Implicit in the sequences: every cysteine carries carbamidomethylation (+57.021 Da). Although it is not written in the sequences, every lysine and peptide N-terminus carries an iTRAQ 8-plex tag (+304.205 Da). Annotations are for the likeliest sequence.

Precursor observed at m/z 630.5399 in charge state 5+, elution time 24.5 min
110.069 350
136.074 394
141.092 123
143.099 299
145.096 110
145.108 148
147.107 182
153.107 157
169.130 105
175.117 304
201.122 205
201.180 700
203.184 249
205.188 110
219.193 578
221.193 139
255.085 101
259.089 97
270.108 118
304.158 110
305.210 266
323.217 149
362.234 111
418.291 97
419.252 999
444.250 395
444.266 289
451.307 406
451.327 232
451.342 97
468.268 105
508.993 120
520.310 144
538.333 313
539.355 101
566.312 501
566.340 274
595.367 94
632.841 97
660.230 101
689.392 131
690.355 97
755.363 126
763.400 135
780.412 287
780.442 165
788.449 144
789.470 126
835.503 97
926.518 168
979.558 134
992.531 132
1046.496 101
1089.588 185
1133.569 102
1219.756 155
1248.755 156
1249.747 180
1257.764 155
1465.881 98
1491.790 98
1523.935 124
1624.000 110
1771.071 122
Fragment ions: 419.252 b1; 566.312 b2; 538.333 a2; 175.117 y1; 780.412 b4; 305.210 intact tag; 763.400 b4-NH3; 304.158 y2; 1133.569 y7-H2O; 632.841 y8 2+; 690.355 y9 2+
Peptide: NFVDISKEDLDLGDKNEER (90%)
Modifications: only the fixed ones; Share of listed intensity explained: 25%; Bond coverage: 7 of 18; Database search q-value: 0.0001; Precursor neutral mass: 3147.663 Da

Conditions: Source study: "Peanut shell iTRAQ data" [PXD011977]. Taxonomy: Arachis hypogaea. Conditions of this sample: run type: fraction series; material: shell; extract: high-pH reversed-phase peptide fraction; itraq channels: mixed treatment conditions. For digestion, trypsin was used. Mass spectrometer used: TripleTOF 5600.